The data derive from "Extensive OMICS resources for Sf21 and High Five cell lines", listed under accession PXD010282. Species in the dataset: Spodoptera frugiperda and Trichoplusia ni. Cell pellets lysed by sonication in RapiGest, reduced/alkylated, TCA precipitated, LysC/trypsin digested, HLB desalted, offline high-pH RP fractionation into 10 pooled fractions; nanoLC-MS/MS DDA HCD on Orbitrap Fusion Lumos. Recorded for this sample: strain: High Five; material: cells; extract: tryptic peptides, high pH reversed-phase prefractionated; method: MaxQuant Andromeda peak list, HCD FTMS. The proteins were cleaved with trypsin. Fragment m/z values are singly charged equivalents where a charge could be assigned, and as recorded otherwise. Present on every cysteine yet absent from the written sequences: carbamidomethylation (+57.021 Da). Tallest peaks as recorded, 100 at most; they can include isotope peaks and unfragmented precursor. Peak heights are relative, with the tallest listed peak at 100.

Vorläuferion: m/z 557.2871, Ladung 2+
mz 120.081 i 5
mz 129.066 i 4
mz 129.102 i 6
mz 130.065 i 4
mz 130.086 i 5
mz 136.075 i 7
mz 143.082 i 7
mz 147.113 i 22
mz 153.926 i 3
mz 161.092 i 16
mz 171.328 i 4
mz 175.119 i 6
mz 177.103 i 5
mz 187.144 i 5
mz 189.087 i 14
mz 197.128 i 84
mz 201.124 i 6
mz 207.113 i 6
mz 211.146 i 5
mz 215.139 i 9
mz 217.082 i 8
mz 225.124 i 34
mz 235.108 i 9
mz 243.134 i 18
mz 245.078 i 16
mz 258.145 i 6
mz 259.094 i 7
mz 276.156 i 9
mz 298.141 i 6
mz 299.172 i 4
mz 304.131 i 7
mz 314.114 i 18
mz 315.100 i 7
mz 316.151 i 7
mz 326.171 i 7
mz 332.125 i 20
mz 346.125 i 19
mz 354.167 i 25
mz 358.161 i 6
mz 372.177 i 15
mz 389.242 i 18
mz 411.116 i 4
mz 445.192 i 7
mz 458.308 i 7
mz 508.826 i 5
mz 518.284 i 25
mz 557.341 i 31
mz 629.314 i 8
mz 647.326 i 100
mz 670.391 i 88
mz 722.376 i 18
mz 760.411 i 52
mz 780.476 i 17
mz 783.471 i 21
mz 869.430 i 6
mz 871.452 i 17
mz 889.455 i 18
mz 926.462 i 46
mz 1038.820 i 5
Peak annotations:
- y1-H2O, 129.102
- y1-NH3, 130.086
- y1, 147.113
- a2, 197.128
- b2-H2O, 207.113
- internal IE-CO, 215.139
- b2, 225.124
- internal IE, 243.134
- y2-H2O, 258.145
- internal EE, 259.094
- y2, 276.156
- a3, 326.171
- b3, 354.167
- internal EIE, 372.177
- y3, 389.242
- y4, 518.284
- y5-H2O, 629.314
- y5, 647.326
- y6, 760.411
- y7, 889.455
Sequence: [-17.0265]-QIEIEEIEK (prob. 99%)
Calculated mass: 1112.5601 Da; Mass error: -0.4 ppm; Intensity explained: 49%; Protein's organism: Trichoplusia ni; Residues the ladder does not order: Q1-I2